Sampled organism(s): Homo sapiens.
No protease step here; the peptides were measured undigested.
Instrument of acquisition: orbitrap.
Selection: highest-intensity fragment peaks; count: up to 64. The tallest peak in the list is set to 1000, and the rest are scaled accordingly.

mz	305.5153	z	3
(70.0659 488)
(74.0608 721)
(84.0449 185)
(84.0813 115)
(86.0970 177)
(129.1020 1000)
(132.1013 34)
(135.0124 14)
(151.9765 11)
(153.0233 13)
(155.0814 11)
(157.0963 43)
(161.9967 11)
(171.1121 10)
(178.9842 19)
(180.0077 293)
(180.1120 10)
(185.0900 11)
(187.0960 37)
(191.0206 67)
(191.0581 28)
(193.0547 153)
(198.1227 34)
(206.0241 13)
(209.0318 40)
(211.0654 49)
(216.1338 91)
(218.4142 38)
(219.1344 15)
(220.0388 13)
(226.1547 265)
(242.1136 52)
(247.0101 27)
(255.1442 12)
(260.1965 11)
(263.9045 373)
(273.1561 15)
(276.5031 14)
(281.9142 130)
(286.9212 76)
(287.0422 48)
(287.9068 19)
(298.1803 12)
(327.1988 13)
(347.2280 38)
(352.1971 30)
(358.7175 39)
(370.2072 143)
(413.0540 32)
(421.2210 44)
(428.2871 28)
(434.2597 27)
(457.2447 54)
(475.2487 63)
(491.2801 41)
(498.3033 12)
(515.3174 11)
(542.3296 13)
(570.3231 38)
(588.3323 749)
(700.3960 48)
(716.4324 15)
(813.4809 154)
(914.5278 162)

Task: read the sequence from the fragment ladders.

Taking the precursor at m/z 305.5153 with its charge of 3+, we get a neutral mass of 913.524 Da.

y ions in order from the C-terminus, measured from water plus a proton (19.018):
y1 132.1013: +113.0835 = L/I
y2 219.1344: +87.0331 = S
y3 347.2280: +128.0936 = K
y4 434.2597: +87.0317 = S
y5 491.2801: +57.0204 = G
y6 588.3323: +97.0522 = P
y7 716.4324: +128.1001 = K
y8 813.4809: +97.0485 = P
Last y ion to MH+: 101.05 = T

The sequence assigned to this spectrum is TPKPGSKSL, and its computed mass is 913.523 Da. Caveat: nothing in these steps tells L from I.

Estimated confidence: 99%
Peak annotations: 70.0659: immonium P, 74.0608: a1, 84.0813: immonium K-NH3, 86.0970: immonium L/I, 132.1013: y1, 171.1121: a2, 219.1344: y2, 242.1136: internal PGS, 255.1442: internal GSK-H2O, 273.1561: internal GSK, 327.1988: b3, 347.2280: y3, 358.7175: y7²⁺, 370.2072: internal KPGS, 434.2597: y4, 491.2801: y5, 570.3231: y6-H2O, 588.3323: y6, 716.4324: y7, 813.4809: y8, 914.5278: p